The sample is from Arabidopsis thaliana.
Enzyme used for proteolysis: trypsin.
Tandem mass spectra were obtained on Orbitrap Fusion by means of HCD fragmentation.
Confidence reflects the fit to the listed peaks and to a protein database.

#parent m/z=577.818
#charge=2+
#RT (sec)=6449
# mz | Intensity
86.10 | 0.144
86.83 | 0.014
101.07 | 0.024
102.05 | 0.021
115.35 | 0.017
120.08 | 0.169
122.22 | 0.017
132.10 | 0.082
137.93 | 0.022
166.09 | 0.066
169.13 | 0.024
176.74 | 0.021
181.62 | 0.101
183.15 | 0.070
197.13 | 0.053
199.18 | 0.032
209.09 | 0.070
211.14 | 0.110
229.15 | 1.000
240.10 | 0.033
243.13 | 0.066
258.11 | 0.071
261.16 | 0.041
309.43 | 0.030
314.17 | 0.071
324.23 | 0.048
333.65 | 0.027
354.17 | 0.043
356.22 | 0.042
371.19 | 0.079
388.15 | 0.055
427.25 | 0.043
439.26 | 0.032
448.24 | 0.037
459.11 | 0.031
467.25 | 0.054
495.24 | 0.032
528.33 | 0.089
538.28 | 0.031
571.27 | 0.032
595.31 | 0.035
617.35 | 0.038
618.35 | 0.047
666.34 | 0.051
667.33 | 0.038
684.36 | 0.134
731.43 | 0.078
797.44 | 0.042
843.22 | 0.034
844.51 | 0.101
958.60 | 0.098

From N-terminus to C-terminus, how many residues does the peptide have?
The peptide has 10 residues.

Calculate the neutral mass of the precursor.
By the relation M = (m/z − 1.00728) × 2, M is 1153.621 Da.

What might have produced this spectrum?
  QELLEAIEPL [confident]

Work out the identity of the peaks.
imm L/I (86.10), a1 (101.07), imm E (102.05), y1 (132.10), y2-H2O (211.14), y2 (229.15), b2-H2O (240.10), internal EL (243.13), b2 (258.11), internal LEA (314.17), b3-NH3 (354.17), internal ELL (356.22), b3 (371.19), b4-NH3 (467.25), b5-H2O (595.31), b6-H2O (666.34), b6-NH3 (667.33), b6 (684.36), b7 (797.44)

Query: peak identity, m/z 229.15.
For m/z 229.15, the assignment is y2: the last 2 residues (PL), charge 1+.

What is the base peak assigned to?
That's y2 at m/z 229.15, in other words the last 2 residues (PL), charge 1+.

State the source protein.
Probable plastid-lipid-associated protein 4, chloroplastic (PAP4, Q9LU85), residues 76 to 85; the same sequence is also encoded elsewhere (other genes: 3).

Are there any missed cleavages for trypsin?
The peptide contains none.